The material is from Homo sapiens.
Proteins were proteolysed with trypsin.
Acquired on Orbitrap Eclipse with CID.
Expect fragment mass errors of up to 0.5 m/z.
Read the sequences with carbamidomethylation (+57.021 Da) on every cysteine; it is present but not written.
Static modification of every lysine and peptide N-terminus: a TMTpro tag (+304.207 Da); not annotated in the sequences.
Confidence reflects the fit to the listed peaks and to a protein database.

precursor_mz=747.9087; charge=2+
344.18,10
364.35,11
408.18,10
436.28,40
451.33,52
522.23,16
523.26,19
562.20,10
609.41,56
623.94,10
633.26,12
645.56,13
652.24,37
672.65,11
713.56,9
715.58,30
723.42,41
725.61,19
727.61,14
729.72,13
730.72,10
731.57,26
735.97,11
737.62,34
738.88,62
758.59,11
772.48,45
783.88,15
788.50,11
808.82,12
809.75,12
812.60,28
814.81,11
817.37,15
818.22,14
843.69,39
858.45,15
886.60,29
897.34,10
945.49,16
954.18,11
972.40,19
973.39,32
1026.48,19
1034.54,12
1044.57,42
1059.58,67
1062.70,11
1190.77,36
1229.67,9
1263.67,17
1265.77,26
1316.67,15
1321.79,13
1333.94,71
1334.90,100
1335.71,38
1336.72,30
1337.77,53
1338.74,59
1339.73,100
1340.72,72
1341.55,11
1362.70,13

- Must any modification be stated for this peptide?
  None.

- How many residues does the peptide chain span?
  Residues: 8.

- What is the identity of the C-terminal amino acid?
  Lysine, i.e. K.

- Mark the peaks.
  451.33 [y1 +K] | 609.41 [y3 +SA] | 772.48 [y4 +Y] | 843.69 [y5 +A] | 1059.58 [y7 +SE] | 436.28 [b1 +M] | 523.26 [b2 +S] | 652.24 [b3 +E] | 723.42 [b4 +A] | 886.60 [b5 +Y] | 973.39 [b6 +S] | 1044.57 [b7 +A] | 1026.48 [b7-H2O] | 858.45 [a5] | 945.49 [a6] | 738.88 [parent-H2O++]

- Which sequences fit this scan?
  MSEAYSAK (99%)